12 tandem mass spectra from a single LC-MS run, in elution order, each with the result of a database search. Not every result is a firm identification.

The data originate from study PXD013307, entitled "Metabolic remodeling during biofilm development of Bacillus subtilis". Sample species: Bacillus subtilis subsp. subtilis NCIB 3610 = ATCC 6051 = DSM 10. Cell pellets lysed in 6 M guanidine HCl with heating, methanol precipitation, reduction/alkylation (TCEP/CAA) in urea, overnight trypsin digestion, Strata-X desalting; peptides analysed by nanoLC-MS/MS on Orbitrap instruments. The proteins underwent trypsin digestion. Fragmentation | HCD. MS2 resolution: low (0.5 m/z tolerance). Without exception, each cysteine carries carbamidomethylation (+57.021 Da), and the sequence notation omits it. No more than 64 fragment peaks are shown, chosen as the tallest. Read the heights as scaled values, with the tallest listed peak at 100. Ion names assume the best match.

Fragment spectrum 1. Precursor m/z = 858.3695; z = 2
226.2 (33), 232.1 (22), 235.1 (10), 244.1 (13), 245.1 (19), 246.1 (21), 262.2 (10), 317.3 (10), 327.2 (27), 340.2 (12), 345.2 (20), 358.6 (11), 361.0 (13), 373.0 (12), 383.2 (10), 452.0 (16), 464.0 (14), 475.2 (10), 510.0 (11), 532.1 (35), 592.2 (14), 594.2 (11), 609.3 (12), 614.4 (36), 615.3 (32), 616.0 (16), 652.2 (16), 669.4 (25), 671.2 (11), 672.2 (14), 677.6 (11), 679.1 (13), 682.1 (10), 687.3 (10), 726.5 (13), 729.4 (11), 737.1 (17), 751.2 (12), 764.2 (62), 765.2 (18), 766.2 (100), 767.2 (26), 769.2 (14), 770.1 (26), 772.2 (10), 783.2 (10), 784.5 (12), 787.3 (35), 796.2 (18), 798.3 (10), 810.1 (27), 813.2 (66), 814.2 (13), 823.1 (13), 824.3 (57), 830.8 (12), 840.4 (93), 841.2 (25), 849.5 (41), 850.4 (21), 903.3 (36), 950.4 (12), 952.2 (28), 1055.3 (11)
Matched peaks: y2 +GR (232.1), y3 +E (361.0), y5 +GG (475.2), y6 +G (532.1), y7 +H (669.4), y8 +P (766.2), y9 +H (903.3), b3 +GS(-h2o)V (226.2), b4 +M(ox) (373.0), b8 (813.2), b9 +H (950.4), y7-17 (652.2), b8-17 (796.2), precursor-18^2+ (849.5), y8 iso1 (767.2), b8 iso1 (814.2)
Candidate: GS(-h2o)VM(ox)NPNDHPHGGGEGR (65%); alternatively GSVM(ox)NPND(-h2o)HPHGGGEGR (15%); alternatively other (20%)
Precursor neutral mass: 1714.724 Da

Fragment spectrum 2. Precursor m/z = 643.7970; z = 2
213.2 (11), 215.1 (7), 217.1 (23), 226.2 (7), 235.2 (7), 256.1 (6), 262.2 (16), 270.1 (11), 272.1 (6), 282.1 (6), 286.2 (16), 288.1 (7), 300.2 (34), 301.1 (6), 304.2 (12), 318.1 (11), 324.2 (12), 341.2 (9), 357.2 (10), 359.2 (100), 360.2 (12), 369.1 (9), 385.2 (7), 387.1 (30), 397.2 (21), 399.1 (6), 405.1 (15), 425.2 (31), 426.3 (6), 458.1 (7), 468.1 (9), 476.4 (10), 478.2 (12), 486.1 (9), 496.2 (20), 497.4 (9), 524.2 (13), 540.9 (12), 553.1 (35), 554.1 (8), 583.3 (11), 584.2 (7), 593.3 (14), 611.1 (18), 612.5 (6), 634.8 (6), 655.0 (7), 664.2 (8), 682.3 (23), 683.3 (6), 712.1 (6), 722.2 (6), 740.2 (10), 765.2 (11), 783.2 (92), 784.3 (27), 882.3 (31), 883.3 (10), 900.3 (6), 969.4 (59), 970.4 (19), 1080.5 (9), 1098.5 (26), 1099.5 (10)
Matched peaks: y2 +DK (262.2), y3 +P (359.2), y4 +H (496.2), y5 +G (553.1), y6 +E (682.3), y7 +T (783.2), y8 +V (882.3), y9 +S (969.4), y10 +E (1098.5), y11^2+ +S (593.3), b3 +TSE (318.1), b4 +S (405.1), y3-18 (341.2), y4-18 (478.2), y6-18 (664.2), y10-18 (1080.5), b3-18 (300.2), b4-18 (387.1), b5-18 (486.1), a9 (900.3), precursor-18^2+ (634.8), y3 iso1 (360.2), y4 iso1 (497.4), y5 iso1 (554.1), y6 iso1 (683.3), y7 iso1 (784.3), y8 iso1 (883.3), y9 iso1 (970.4), y10 iso1 (1099.5)
Candidate: TSESVTEGHPDK (99%)
PTMs: none | Chemical formula: C52H83N15O23 | Error: +0.6 ppm | Share of listed intensity explained: 65% | Precursor neutral mass: 1285.579 Da

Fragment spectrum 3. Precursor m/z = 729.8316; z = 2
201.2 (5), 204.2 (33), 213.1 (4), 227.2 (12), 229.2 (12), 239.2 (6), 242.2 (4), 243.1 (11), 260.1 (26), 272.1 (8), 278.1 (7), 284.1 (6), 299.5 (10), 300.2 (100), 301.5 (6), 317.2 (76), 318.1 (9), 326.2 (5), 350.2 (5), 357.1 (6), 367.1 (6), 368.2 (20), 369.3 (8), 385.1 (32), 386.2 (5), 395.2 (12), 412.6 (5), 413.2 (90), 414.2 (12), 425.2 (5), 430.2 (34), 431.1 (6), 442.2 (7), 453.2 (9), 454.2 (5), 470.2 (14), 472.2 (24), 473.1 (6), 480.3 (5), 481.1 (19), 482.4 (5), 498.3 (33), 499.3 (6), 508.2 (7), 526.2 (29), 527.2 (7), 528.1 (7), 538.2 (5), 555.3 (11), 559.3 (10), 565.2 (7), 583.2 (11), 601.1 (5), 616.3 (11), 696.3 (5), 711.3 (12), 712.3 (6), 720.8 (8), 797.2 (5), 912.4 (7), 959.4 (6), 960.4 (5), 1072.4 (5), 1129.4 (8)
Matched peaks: y2 +LK (260.1), y4 +PD (472.2), y6 +SH (696.3), y8 +DT (912.4), y9 +C (1072.4), y10 +G (1129.4), y10^2+ (565.2), b2 +LD (229.2), y2-18 (242.2), y2-17 (243.1), y3-18 (357.1), a2 (201.2), a9 (959.4), precursor-18^2+ (720.8), y4 iso1 (473.1)
Candidate: LDTGCDTSHPDLK (90%)
PTMs: only the fixed ones | Chemical formula: C59H95N17O24S | Error: +2.0 ppm | Share of listed intensity explained: 16% | Precursor neutral mass: 1457.649 Da

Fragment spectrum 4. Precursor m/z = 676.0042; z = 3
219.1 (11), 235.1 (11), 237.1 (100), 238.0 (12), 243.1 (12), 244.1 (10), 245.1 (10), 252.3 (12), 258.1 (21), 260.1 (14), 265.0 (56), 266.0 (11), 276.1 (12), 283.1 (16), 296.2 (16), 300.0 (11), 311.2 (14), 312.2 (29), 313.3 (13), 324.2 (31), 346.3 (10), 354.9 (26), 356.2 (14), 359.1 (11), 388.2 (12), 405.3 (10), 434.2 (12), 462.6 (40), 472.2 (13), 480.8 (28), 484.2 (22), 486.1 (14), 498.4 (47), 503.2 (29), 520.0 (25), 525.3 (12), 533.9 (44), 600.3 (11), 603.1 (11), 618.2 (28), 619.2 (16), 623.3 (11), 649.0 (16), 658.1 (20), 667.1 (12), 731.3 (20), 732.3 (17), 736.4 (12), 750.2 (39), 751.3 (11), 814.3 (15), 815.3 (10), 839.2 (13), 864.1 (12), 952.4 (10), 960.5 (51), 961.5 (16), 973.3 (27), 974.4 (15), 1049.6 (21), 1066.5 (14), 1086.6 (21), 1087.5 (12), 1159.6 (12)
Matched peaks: y2 +EK (276.1), y3 +E (405.3), y4 +D (520.0), y6 +TE (750.2), y8 +PI (960.5), y8^2+ (480.8), y11 +GAA (1159.6), b2 +HW (324.2), b4 +TK(but) (623.3), b4^2+ (312.2), b5 +I (736.4), b6^2+ +M (434.2), b7^2+ +G (462.6), b8^2+ +A (498.4), b9 +A (1066.5), b9^2+ (533.9), y2-18 (258.1), y4-17 or b13^3+ (503.2), y6 iso1 (751.3), y8 iso1 (961.5)
Candidate: HWTK(but)IMGAAPITEDEEK (90%)
PTMs: butyrylation on K4 | Chemical formula: C90H140N22O29S | Error: +1.5 ppm | Share of listed intensity explained: 39% | Precursor neutral mass: 2024.991 Da

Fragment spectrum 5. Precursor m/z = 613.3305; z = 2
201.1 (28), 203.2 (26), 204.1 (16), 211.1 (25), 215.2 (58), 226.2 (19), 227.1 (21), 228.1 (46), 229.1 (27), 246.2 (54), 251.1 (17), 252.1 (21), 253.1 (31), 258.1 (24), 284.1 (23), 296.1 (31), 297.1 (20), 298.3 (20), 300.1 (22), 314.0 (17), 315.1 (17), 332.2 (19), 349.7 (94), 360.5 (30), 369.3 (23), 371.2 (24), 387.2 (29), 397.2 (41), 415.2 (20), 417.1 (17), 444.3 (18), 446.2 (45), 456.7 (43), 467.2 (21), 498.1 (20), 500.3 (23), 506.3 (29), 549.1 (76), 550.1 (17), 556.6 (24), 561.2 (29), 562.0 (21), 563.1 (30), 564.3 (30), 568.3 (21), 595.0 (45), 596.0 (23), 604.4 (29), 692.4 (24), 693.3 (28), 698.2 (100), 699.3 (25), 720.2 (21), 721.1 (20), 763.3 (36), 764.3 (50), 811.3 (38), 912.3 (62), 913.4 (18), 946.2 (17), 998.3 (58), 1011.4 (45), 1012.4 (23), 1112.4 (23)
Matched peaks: y2 +AR (246.2), y4 +AE (446.2), y5 +D (561.2), y6 +H (698.2), y6^2+ (349.7), y7 +I (811.3), y8 +T (912.3), y8^2+ (456.7), y9 +V (1011.4), y9^2+ (506.3), y10 +T (1112.4), b2 +IT (215.2), b3 +V (314.0), b4 +T (415.2), y2-18 (228.1), b3-18 (296.1), a4 (387.2), a5 (500.3), b4-18 or y7-18^2+ (397.2), precursor-18^2+ (604.4), y6 iso1 (699.3), y8 iso1 (913.4), y9 iso1 (1012.4)
Candidate: ITVTIHDAEAR (99%)
PTMs: none | Chemical formula: C52H88N16O18 | Error: +0.2 ppm | Share of listed intensity explained: 46% | Precursor neutral mass: 1224.646 Da

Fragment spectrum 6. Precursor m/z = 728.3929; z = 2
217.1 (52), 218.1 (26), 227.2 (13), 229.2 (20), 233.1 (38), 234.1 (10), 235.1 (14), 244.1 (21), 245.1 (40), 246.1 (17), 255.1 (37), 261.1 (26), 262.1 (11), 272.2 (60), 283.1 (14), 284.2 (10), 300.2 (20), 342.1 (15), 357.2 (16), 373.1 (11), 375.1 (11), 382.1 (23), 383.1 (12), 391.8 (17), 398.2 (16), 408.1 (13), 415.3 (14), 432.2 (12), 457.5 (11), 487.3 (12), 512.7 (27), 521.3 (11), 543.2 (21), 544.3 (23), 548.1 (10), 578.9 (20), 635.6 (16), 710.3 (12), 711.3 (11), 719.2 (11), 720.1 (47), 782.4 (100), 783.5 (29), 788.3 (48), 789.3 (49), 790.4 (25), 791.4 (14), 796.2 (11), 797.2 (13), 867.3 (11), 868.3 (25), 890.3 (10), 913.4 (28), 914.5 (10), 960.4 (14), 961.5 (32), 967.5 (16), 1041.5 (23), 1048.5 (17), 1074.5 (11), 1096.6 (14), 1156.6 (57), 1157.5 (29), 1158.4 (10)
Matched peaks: y3 +VVR (373.1), y4 +N (487.3), y6 +PK(but) (782.4), y6^2+ (391.8), y7 +M (913.4), y8 +Q (1041.5), y8^2+ (521.3), y9 +D (1156.6), y9^2+ (578.9), b2 +WL (300.2), b3 +D (415.3), b4 +Q (543.2), a2 (272.2), y6 iso1 (783.5), y7 iso1 (914.5), y9 iso1 (1157.5)
Candidate: WLDQMPK(but)NVVR (85%); alternatively other (15%)
PTMs: butyrylation on K7 | Chemical formula: C66H106N18O17S | Error: +0.6 ppm | Share of listed intensity explained: 33% | Precursor neutral mass: 1454.771 Da

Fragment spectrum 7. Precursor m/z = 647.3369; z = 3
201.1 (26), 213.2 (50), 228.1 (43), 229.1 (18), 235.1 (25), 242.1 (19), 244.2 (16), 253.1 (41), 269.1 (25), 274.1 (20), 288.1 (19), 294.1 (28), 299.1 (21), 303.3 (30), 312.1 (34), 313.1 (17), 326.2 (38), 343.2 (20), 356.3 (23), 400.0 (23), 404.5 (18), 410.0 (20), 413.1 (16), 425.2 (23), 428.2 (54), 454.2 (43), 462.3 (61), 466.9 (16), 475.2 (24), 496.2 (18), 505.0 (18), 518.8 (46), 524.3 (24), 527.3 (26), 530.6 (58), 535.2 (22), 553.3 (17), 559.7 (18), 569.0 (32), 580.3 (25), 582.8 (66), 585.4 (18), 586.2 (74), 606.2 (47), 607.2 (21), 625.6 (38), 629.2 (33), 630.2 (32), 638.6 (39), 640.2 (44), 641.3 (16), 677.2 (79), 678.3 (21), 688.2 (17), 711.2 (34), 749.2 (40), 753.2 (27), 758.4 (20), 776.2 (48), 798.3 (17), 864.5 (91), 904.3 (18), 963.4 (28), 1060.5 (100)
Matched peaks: y2 +VR (274.1), y4 +TC (535.2), y5 +A (606.2), y6 +A (677.2), y7 +V (776.2), y8 +Q (904.3), y13^2+ (749.2), b2 +K(but)I (312.1), b4 +MH (580.3), b5 +M (711.2), b5^2+ (356.3), b7^2+ +PD (462.3), b8^2+ +L (518.8), b9^2+ +Q (582.8), b2-18 (294.1), b3-18 (425.2), y5 iso1 (607.2), y6 iso1 (678.3)
Candidate: K(but)IMHMPDLQVAATCVR (85%); alternatively other (15%)
PTMs: butyrylation on K1 | Chemical formula: C83H142N24O23S3 | Error: +2.4 ppm | Share of listed intensity explained: 31% | Precursor neutral mass: 1938.989 Da

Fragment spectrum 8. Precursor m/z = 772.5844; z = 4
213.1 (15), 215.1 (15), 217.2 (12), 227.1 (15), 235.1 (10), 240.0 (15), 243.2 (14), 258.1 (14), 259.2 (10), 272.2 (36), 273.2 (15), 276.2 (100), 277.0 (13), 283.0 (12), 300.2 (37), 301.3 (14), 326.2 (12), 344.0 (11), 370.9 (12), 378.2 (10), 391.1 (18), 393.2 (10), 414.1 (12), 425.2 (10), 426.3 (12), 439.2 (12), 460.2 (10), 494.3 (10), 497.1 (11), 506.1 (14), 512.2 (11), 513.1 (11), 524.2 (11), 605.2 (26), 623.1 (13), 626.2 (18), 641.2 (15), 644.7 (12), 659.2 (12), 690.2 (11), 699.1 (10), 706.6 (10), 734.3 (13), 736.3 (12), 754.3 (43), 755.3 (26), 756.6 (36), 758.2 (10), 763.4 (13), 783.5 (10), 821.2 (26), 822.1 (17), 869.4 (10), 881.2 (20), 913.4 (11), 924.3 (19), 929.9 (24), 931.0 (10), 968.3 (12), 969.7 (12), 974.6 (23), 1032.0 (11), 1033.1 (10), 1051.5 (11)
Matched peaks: y2 +TR (276.2), y3 +D (391.1), y4 +D (506.1), y5 +V (605.2), y6 +E (734.3), y7 +S (821.2), y8 +F (968.3), y15^2+ (974.6), y16^2+ +D (1032.0), b2 +LW (300.2), y2-18 (258.1), b5-18 (626.2), a2 (272.2), y7 iso1 (822.1)
Candidate: LWEQSGHWDHYRDNMYFSEVDDTR at M+1 (80%); alternatively LWEQ(deam)SGHWDHYRDNMYFSEVDDTR (10%); alternatively LWEQSGHWDHYRDN(deam)MYFSEVDDTR (5%)
Precursor neutral mass: 3086.308 Da (M+1 peak)

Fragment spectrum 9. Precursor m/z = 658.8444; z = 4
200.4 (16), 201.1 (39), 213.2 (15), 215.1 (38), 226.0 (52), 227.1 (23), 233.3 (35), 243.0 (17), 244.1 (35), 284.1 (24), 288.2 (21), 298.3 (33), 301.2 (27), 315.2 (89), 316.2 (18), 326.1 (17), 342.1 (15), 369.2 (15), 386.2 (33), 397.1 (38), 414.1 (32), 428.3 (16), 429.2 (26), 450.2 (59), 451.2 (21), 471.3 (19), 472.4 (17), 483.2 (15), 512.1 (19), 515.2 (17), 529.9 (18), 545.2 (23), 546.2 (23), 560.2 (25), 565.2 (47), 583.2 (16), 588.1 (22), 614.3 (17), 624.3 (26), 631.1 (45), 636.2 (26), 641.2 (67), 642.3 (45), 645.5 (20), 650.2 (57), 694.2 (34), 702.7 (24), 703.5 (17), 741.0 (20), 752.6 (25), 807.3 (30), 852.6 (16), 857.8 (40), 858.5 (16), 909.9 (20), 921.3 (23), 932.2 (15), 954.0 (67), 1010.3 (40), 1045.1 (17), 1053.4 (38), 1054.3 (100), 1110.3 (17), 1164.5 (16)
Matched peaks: y3 +FKR (450.2), y4 +N(deam) (565.2), y5 +E (694.2), y6 +L (807.3), y9 +DEL (1164.5), y14^2+ (852.6), y15^2+ +D (909.9), y16^3+ +S (636.2), y17^2+ +L (1010.3), y18^2+ +S (1053.4), y19^2+ +I (1110.3), b3 +AQD (315.2), b4 +V (414.1), b4-17 (397.1), b6 or b12^2+ (614.3), y3 iso1 (451.2)
Candidate: AQDVISLSDSNPKLDELLEN(deam)FKR (95%)
PTMs: deamidation on N20 | Chemical formula: C114H186N30O41 | Error: +3.5 ppm | Share of listed intensity explained: 28% | Precursor neutral mass: 2631.348 Da

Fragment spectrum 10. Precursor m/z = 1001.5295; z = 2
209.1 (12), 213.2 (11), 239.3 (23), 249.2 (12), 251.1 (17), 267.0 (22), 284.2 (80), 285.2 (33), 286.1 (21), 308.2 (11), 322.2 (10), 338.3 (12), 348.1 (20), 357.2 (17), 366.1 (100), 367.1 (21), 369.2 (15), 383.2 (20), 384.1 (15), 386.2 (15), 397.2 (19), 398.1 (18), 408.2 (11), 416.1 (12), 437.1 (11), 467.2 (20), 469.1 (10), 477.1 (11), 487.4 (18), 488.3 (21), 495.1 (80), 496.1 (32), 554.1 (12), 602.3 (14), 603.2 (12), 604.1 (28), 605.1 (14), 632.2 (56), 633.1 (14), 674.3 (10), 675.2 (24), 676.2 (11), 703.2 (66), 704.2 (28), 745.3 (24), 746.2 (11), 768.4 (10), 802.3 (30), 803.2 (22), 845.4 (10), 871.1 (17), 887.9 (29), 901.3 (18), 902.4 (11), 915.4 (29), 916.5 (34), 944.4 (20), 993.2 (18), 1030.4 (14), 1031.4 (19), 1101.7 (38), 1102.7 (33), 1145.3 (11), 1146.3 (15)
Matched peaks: y6 (674.3), y7 +A (745.3), y9 +AV (915.4), y10 +D (1030.4), y11 +A (1101.7), b3 +DLH (366.1), b4 +E (495.1), b5 +H (632.2), b6 +A (703.2), b7 +V (802.3), b8 +V (901.3), b3-18 (348.1), b4-18 (477.1), a4 (467.2), a6 (675.2), a9 or y18^2+ (944.4), b3 iso1 (367.1), b4 iso1 (496.1), b5 iso1 (633.1), b6 iso1 (704.2), y7 iso1 (746.2), b8 iso1 (902.4), y11 iso1 (1102.7)
Candidate: DLHEHAVVADAVAAALRPF (99%)
PTMs: none | Chemical formula: C90H140N26O26 | Error: +0.6 ppm | Share of listed intensity explained: 49% | Precursor neutral mass: 2001.044 Da

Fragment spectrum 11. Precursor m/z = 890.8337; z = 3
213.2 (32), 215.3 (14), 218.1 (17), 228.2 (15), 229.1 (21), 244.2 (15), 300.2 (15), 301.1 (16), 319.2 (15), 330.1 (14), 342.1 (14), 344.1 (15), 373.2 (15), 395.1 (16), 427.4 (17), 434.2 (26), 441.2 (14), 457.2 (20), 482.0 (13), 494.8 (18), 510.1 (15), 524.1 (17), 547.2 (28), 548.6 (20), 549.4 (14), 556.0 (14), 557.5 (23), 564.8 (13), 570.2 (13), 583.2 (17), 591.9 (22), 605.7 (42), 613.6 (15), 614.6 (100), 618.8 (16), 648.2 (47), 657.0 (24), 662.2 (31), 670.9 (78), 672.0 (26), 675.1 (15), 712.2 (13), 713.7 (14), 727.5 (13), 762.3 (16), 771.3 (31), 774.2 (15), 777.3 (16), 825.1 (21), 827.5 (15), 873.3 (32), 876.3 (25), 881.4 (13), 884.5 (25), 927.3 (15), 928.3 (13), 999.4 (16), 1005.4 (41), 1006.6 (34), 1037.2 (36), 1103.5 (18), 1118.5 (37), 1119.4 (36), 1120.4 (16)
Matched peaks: y2 +AK (218.1), y3 +T (319.2), y4 +D (434.2), y5 +L (547.2), y6 +T (648.2), y8 +DL (876.3), y9 +E (1005.4), y10 +L (1118.5), y20^3+ (762.3), b3 +SVL (300.2), b7 (771.3), b8 +I (884.5), b9 +D (999.4), b10^2+ +N (557.5), b11^2+ +N (614.6), b12^2+ +I (670.9), b13^2+ +I (727.5), b14^2+ +V (777.3), y3-18 (301.1)
Candidate: SVLSSK(but)VIDNNIIVLEDLTLDTAK (80%); alternatively other (20%)
Precursor neutral mass: 2669.479 Da

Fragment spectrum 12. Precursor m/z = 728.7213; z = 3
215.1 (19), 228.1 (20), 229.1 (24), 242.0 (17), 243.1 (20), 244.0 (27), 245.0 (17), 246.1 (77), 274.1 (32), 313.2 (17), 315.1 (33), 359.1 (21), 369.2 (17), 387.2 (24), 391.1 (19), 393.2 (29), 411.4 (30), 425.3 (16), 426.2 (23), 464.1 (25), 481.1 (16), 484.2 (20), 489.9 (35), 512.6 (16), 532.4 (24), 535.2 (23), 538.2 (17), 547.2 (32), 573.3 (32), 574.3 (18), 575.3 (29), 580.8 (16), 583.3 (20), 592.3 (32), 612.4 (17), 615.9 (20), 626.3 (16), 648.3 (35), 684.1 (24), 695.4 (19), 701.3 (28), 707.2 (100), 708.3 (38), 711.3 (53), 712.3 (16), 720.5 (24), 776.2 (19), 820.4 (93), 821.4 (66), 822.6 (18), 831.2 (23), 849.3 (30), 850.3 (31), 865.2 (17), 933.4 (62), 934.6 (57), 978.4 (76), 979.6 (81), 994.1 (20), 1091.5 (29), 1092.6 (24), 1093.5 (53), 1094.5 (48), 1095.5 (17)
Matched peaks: y2 +VK (246.1), y3 +F (393.2), y4 +A (464.1), y5 +Q (592.3), y6 +D (707.2), y7 +L (820.4), y8 +L (933.4), y9 +C (1093.5), y9^2+ (547.2), b3 +LNK(but) (426.2), b4 +F (573.3), b6 +FE (849.3), b6^2+ (425.3), b7 +E (978.4), b7^2+ (489.9), b8 +I (1091.5), b9^2+ +C (626.3), y2-17 (229.1), b2 or y2-18 (228.1), y6 iso1 (708.3), b8 iso1 (1092.6)
Candidate: LNK(but)FFEEICLLDQAFVK (85%); alternatively other (15%)
PTMs: butyrylation on K3 | Chemical formula: C103H158N22O28S | Error: +3.8 ppm | Share of listed intensity explained: 43% | Precursor neutral mass: 2183.142 Da